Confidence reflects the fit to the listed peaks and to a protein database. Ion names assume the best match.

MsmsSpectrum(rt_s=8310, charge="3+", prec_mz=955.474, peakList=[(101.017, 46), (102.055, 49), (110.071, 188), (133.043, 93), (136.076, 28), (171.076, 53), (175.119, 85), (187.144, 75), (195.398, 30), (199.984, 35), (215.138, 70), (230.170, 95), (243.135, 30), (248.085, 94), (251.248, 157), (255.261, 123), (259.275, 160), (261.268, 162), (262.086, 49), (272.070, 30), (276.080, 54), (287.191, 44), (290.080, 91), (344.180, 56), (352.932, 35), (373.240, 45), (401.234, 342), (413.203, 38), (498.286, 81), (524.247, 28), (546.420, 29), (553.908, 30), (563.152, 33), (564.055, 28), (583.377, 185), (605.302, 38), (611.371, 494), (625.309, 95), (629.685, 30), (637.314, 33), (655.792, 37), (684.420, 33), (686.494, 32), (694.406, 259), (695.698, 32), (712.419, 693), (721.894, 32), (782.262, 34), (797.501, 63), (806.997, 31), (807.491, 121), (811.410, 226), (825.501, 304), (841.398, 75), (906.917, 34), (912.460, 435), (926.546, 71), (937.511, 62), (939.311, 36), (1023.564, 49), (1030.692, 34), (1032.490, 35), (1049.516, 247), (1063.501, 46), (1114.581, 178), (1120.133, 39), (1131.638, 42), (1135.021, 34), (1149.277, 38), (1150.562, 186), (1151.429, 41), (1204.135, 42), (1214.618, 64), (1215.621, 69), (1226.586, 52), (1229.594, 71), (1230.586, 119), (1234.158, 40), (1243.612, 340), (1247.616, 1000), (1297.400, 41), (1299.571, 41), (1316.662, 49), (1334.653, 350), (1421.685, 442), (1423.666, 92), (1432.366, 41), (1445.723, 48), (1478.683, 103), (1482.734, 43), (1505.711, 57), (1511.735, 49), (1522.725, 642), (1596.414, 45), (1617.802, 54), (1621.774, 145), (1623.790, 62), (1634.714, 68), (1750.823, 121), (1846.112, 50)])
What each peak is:
175.119 y(1) +R
625.309 y(4) +YWT
811.410 y(6) +SV
912.460 y(7) +T
1049.516 y(8) +H
1150.562 y(9) +T
1247.616 y(10) +P
1334.653 y(11) +S
1421.685 y(12) +S
1522.725 y(13) +T
1750.823 y(15) +EV
287.191 b(1) +[TMT6plex]-G
401.234 b(2) +N
498.286 b(3) +P
611.371 b(4) +I
712.419 b(5) +T
825.501 b(6) +L
1114.581 b(8) +EC[Carbamidomethyl]
1243.612 b(9) +E
1617.802 b(13)
1032.490 y(8)-NH3
1229.594 y(10)-H2O
1230.586 y(10)-NH3
1505.711 y(13)-NH3
694.406 b(5)-H2O
807.491 b(6)-H2O
937.511 b(7)-NH3
1226.586 b(9)-NH3
373.240 a(2)
583.377 a(4)
684.420 a(5)
1215.621 a(9)
187.144 internal IT-CO
215.138 internal IT
243.135 internal LE
262.086 internal EC[Carbamidomethyl]-CO
272.070 internal EC[Carbamidomethyl]-H2O
290.080 internal EC[Carbamidomethyl]
344.180 internal TLE
524.247 internal PTHTS
102.055 imm(E)
110.071 imm(H)
133.043 imm(C(cam))
136.076 imm(Y)
230.170 intact tag
Match: [TMT6plex]-GNPITLEC[Carbamidomethyl]EVTSSPTHTSVYWTR
Estimated confidence: 99%
Mods: a TMT 6/10/11-plex tag on the N-terminus and carbamidomethylation on C8; Chemical formula: C122[13C]4H195N32[15N]O41S; Theoretical neutral mass: 2863.4013 Da; Matched intensity: 73%; Backbone bonds with an ion: 18 of 22; Order taken from the database: E7-C8, S18-V19, Y20-T22

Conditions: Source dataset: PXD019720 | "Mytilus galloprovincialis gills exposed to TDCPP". Sample organism: Mytilus galloprovincialis. The sample: run type: fraction series; material: gills; mixed conditions: control, solvent control (acetone) and TDCPP 10 µg/L at 7 and 28 days; extract: high pH reversed-phase peptide fraction; fraction: fraction 6. Proteins were cut into peptides with trypsin. Spectrometer: LTQ Orbitrap Elite.